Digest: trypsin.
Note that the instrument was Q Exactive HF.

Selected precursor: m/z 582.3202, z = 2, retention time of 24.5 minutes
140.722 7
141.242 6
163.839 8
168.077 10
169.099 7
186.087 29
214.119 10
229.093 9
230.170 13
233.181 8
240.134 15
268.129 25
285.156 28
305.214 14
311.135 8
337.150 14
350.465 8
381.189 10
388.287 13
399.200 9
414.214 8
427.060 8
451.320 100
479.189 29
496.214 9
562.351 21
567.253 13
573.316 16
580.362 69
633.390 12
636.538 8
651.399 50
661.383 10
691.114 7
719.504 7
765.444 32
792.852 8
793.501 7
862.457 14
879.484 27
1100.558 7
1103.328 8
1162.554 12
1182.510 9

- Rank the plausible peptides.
  #1 QGVNNAEK[TMTpro] [0.99]

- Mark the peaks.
  * 168.077 = b2-H2O
* 186.087 = b2
* 214.119 = internal VN
* 229.093 = internal NN
* 268.129 = b3-NH3
* 285.156 = b3
* 305.214 = tag ion
* 381.189 = b4-H2O
* 399.200 = b4
* 451.320 = y1
* 496.214 = b5-NH3
* 562.351 = y2-H2O
* 567.253 = b6-NH3
* 573.316 = parent-H2O²⁺
* 580.362 = y2
* 633.390 = y3-H2O
* 651.399 = y3
* 765.444 = y4
* 862.457 = y5-NH3
* 879.484 = y5

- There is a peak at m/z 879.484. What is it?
  The peak at m/z 879.484 belongs to y5, i.e. the last 5 residues (NNAEK), charge 1+.

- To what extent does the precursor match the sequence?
  Referenced to the computed m/z of 582.3206, the error is -0.7 ppm.